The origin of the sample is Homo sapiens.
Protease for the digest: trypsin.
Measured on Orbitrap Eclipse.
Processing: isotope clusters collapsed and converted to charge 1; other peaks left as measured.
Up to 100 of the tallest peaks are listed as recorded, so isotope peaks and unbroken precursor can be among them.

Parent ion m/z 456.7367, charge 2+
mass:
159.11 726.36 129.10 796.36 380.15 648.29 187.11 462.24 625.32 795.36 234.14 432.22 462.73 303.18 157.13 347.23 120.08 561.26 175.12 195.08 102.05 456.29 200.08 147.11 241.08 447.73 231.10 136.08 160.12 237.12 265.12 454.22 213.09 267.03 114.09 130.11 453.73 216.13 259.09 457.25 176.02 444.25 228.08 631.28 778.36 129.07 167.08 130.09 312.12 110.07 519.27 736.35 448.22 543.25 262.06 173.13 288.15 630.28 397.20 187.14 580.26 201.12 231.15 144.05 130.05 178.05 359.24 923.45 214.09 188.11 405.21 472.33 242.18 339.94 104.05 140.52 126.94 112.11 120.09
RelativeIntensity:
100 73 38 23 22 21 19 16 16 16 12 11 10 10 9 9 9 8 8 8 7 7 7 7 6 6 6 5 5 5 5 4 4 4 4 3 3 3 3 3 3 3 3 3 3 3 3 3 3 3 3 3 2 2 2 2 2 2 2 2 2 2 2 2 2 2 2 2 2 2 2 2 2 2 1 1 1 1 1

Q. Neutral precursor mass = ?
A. In daltons, 911.459, from (m/z − 1.00728) × 2.

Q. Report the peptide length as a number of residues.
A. The peptide is 8 residues long.

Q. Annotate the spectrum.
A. 147.11 = y1 +K; 234.14 = y2 +S; 347.23 = y3 +L; 625.32 = y5 +YD; 726.36 = y6 +T; 187.11 = b2 +SV; 288.15 = b3 +T; 129.10 = y1-H2O; 130.09 = y1-NH3; 216.13 = y2-H2O; 444.25 = y4-H2O; 159.11 = a2; 447.73 = precursor-H2O^2; 448.22 = precursor-NH3^2; 173.13 = int VT-CO; 201.12 = int VT; 237.12 = int TY-CO; 265.12 = int TY; 380.15 = int TYD; 136.08 = imm(Y); 130.11 = y1-H2O iso1; 160.12 = a2 iso1; 188.11 = b2 iso1

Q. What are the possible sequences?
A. SVTYDLSK
Probability correct: 98%
Alternatives: none

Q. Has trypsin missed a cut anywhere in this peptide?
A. No missed sites.

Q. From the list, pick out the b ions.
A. b2 and b3.

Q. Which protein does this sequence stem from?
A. Zinc finger CCHC domain-containing protein 8 (ZCCHC8, Q6NZY4), residues 356 to 363.

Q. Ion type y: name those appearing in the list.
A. y1, y2, y3, y5 and y6.